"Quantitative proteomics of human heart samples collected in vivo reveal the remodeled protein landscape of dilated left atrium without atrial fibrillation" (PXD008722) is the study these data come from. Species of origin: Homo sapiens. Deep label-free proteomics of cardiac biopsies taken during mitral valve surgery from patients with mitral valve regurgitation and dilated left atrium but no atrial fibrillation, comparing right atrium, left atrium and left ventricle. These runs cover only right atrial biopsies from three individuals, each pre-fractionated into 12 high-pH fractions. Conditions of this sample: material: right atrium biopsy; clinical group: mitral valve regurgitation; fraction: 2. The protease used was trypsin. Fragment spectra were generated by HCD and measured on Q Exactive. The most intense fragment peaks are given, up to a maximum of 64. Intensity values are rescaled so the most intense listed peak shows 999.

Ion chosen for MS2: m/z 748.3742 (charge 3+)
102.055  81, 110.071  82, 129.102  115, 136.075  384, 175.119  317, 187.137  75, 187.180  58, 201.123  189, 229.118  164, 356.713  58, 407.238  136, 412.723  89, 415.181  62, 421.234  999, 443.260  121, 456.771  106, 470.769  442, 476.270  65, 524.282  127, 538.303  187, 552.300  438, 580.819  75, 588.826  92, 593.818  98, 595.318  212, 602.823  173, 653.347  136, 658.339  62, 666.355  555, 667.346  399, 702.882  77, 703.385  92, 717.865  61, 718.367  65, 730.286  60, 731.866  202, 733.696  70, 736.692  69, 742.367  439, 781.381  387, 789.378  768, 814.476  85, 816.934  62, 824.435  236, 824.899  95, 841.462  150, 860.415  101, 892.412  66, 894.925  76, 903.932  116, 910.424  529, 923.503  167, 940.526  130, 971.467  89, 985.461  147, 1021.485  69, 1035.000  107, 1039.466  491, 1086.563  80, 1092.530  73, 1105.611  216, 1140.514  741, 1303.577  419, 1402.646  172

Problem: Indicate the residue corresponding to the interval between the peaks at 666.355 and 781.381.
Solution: Observed difference: 115.026. Matching residue: aspartate (D). Residue mass: 115.027.

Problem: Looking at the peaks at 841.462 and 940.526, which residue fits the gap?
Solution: Measured gap 99.064 versus residue mass 99.068: a match to valine (V).

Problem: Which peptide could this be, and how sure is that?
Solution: RRGAISAEVYTEEDAASYVR
Probability: 99%

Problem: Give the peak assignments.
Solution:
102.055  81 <immonium E>, 110.071  82 <?>, 129.102  115 <?>, 136.075  384 <immonium Y>, 175.119  317 <y1>, 187.137  75 <?>, 187.180  58 <?>, 201.123  189 <internal-IS>, 229.118  164 <internal-EV>, 356.713  58 <b7^2+>, 407.238  136 <?>, 412.723  89 <b8-17^2+>, 415.181  62 <?>, 421.234  999 <b8^2+>, 443.260  121 <?>, 456.771  106 <?>, 470.769  442 <b9^2+>, 476.270  65 <?>, 524.282  127 <y4>, 538.303  187 <?>, 552.300  438 <b10^2+>, 580.819  75 <?>, 588.826  92 <?>, 593.818  98 <b11-18^2+>, 595.318  212 <y5>, 602.823  173 <b11^2+>, 653.347  136 <?>, 658.339  62 <b12-18^2+>, 666.355  555 <y6>, 667.346  399 <b12^2+>, 702.882  77 <?>, 703.385  92 <?>, 717.865  61 <?>, 718.367  65 <?>, 730.286  60 <?>, 731.866  202 <b13^2+>, 733.696  70 <?>, 736.692  69 <?>, 742.367  439 <parent-18^3+>, 781.381  387 <y7>, 789.378  768 <b14^2+>, 814.476  85 <?>, 816.934  62 <?>, 824.435  236 <b8-17>, 824.899  95 <b15^2+>, 841.462  150 <b8>, 860.415  101 <b16^2+>, 892.412  66 <y8-18>, 894.925  76 <b17-18^2+>, 903.932  116 <b17^2+>, 910.424  529 <y8>, 923.503  167 <b9-17>, 940.526  130 <b9>, 971.467  89 <?>, 985.461  147 <b18^2+>, 1021.485  69 <?>, 1035.000  107 <b19^2+>, 1039.466  491 <y9>, 1086.563  80 <b10-17>, 1092.530  73 <?>, 1105.611  216 <?>, 1140.514  741 <y10>, 1303.577  419 <y11>, 1402.646  172 <y12>

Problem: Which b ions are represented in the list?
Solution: b7, b8, b9, b10, b11, b12, b13, b14, b15, b16, b17, b18 and b19.